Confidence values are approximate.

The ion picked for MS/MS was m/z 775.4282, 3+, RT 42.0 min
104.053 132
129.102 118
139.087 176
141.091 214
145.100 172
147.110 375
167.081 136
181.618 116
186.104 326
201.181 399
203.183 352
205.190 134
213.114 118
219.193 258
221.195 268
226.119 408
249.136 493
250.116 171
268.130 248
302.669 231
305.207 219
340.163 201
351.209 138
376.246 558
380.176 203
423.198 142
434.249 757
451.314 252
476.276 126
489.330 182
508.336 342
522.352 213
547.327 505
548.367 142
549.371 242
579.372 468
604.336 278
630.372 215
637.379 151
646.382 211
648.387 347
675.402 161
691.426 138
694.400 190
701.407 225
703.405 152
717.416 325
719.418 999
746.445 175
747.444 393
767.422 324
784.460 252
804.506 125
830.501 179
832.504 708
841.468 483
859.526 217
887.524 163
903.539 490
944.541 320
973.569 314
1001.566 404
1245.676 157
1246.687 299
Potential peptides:
1. [+304.2054]-NQVALNPQNTVFD[+57.0215]AK[+304.2054] (confidence 0.30)
Observed mass: 2323.263 Da
Annotated peaks: {"841.468": "y4", "717.416": "b4", "944.541": "b6", "451.314": "y1", "522.352": "y2", "646.382": "b3", "694.400": "y3", "830.501": "b5"}

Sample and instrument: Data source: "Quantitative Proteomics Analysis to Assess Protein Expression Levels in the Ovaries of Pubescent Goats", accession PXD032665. The sample was taken from Capra hircus. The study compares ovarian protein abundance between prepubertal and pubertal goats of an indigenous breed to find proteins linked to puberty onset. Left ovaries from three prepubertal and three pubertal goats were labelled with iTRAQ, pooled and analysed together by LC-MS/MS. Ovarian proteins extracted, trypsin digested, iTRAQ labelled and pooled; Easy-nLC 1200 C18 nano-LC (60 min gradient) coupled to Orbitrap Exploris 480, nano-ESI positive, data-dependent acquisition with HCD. Sample conditions: strain: Anhui white goat; material: ovary; itraq mix: prepubertal and pubertal ovaries. Proteins were digested with trypsin.